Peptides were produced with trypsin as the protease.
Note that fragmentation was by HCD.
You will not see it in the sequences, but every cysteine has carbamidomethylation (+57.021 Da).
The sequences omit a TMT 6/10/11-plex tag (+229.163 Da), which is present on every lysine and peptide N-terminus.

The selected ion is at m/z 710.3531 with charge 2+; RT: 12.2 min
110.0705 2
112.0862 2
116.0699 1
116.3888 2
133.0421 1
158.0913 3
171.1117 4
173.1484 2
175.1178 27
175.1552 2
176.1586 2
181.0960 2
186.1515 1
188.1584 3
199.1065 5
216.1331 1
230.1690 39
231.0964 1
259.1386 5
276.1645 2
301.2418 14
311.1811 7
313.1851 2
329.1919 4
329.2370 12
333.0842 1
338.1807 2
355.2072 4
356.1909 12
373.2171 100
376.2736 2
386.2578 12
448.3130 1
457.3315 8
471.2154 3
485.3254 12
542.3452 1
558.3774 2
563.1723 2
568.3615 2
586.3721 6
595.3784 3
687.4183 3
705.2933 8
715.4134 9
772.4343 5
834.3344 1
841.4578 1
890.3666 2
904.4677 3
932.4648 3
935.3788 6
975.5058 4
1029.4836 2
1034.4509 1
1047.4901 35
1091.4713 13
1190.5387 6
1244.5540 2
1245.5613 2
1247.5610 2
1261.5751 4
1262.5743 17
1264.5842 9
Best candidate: VGVTEGCDPTR
Probability: 99%
Modified residues: only the fixed ones
Calculated mass: 1418.7027 Da
Share of listed intensity explained: 81%
Bonds covered: 10 of 10
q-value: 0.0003
Measured neutral mass: 1418.692 Da
Marked peaks: 175.1178 (y1); 276.1645 (y2); 373.2171 (y3); 705.2933 (y6); 834.3344 (y7); 935.3788 (y8); 1034.4509 (y9); 1091.4713 (y10); 329.2370 (b1); 386.2578 (b2); 485.3254 (b3); 586.3721 (b4); 715.4134 (b5); 772.4343 (b6); 932.4648 (b7); 1047.4901 (b8); 158.0913 (y1-NH3); 259.1386 (y2-NH3); 355.2072 (y3-H2O); 356.1909 (y3-NH3); 471.2154 (y4-NH3); 568.3615 (b4-H2O); 1029.4836 (b8-H2O); 301.2418 (a1); 457.3315 (a3); 558.3774 (a4); 687.4183 (a5); 904.4677 (a7); 171.1117 (int PT-CO); 181.0960 (int PT-H2O); 199.1065 (int PT); 231.0964 (int TE); 333.0842 (int GCD); 112.0862 (Imm-R-NH3); 133.0421 (Imm-C(cam)); 230.1690 (whole tag)